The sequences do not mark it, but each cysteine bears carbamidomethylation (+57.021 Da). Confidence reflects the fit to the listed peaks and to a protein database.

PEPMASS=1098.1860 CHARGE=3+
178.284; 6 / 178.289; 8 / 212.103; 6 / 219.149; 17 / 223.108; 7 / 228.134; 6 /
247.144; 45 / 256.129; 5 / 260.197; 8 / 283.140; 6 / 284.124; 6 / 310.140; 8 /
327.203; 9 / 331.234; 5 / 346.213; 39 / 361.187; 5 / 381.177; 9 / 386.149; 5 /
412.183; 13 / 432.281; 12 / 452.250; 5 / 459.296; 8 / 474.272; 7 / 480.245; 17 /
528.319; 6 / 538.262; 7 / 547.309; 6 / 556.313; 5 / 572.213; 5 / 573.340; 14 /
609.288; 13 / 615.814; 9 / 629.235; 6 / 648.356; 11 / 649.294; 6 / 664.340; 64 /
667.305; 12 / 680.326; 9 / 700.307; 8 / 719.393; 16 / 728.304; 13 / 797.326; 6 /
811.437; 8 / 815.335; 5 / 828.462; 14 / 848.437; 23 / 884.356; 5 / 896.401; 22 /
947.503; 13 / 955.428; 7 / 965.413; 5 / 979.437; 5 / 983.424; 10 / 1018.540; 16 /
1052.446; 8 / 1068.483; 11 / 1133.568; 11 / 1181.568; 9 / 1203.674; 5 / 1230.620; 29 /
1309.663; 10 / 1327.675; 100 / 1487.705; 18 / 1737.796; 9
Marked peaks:
260.197  y2+ +LK
331.234  y3+ +A
432.281  y4+ +T
547.309  y5+ +D
648.356  y6+ +T
719.393  y7+ +A
848.437  y8+ +E
947.503  y9+ +V
1018.540  y10+ +A
1133.568  y11+ +D
1230.620  y12+ +P
615.814  y12++
1327.675  y13+ +P
664.340  y13++
1487.705  y14+ +C
1737.796  y16+ +SY
247.144  b2+ +VF
346.213  b3+ +V
459.296  b4+ +I
573.340  b5+ +N
828.462  b8+ +PGT
1309.663  y13-H2O+
556.313  b5-NH3+
811.437  b8-NH3+
219.149  a2+
212.103  internal-NP
228.134  internal-IN
256.129  internal-PGT
283.140  internal-PNA
284.124  internal-PDA
310.140  internal-PPD
327.203  internal-VIN
381.177  internal-PPDA
412.183  internal-PNAE
474.272  internal-FVIN
480.245  internal-PPDAV
538.262  internal-PGTPNA
572.213  internal-PNAEC
609.288  internal-PPDAVE
629.235  internal-PNAECG
Peptide: VFVINPGTPNAECGVSYCPPDAVEATDTALK 0.99
Molecular formula: C143H222N36O49S2 | Explained intensity: 77% | Backbone bonds with an ion: 19 of 30 | Order not shown by the fragments: V1-F2, P6-T8, P9-V15, S16-Y17, L30-K31

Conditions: In terms of species, the sample is from Escherichia coli. Recorded for this sample: run type: fraction series; strain: K12; material: affinity pull-down eluate from cell lysate; genotype: SPA-tagged nusG; treatment: anti-FLAG pull-down, bait NusG; extract: sulfo-SDA crosslinked tryptic peptides, peptide size exclusion fraction; fraction: SEC fraction 06. Enzymatic digestion was performed using trypsin. Instrument for these spectra: Orbitrap Fusion Lumos.